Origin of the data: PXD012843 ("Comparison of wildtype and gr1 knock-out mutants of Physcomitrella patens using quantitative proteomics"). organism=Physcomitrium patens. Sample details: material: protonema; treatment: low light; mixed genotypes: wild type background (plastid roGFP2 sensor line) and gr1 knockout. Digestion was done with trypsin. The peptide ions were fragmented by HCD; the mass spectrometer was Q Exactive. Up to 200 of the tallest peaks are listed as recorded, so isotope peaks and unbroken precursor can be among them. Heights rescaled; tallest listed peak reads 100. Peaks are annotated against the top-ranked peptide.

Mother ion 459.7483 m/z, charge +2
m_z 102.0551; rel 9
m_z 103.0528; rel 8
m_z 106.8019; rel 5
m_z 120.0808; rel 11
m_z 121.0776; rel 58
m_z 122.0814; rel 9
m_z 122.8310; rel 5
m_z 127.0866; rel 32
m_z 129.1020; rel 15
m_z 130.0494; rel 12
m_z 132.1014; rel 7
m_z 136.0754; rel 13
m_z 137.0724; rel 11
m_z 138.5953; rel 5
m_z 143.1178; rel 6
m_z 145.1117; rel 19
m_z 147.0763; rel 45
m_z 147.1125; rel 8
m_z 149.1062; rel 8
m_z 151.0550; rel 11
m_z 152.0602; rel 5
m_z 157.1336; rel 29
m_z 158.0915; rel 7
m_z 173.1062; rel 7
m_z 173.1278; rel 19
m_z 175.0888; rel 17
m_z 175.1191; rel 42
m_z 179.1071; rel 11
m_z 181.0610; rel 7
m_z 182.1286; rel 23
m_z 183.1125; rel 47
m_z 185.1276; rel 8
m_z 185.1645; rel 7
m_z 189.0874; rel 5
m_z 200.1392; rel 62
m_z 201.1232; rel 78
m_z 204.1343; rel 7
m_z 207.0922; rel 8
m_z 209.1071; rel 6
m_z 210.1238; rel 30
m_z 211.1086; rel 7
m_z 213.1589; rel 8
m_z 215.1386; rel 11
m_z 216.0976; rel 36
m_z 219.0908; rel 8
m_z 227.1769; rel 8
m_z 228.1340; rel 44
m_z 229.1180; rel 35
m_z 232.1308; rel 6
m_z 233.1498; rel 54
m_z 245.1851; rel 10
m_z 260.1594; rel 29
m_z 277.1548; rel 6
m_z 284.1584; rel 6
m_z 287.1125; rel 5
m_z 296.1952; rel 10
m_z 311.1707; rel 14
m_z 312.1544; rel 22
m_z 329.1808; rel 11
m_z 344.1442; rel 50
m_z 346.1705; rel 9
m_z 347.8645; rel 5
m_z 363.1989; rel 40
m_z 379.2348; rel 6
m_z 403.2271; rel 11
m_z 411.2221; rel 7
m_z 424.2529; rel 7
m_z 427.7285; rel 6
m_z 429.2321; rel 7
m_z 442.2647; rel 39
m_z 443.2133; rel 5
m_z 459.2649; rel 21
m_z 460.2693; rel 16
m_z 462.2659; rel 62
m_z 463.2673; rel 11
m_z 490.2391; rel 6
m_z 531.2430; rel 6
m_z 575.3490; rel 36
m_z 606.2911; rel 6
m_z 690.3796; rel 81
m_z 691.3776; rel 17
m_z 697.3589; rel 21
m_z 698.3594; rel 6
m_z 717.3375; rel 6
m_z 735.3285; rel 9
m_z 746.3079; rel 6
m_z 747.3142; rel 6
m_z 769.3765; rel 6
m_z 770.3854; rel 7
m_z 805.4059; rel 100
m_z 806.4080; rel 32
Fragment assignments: 175.1191 y1 +R, 363.1989 y3 +ST, 462.2659 y4 +V, 575.3490 y5 +I, 690.3796 y6 +D, 805.4059 y7 +D, 229.1180 b2 +ID, 344.1442 b3 +D, 158.0915 y1-NH3, 346.1705 y3-NH3, 211.1086 b2-H2O, 201.1232 a2, 443.2133 DDIV internal, 463.2673 y4 13C, 691.3776 y6 13C, 806.4080 y7 13C
First choice: IDDIVSTR
Conf.: 0.99
Mods: none | Formula: C38H67N11O15 | Precursor mass error: +0.3 ppm | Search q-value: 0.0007 | Observed mass: 917.482 Da | Residues whose order the peaks leave open: S6-T7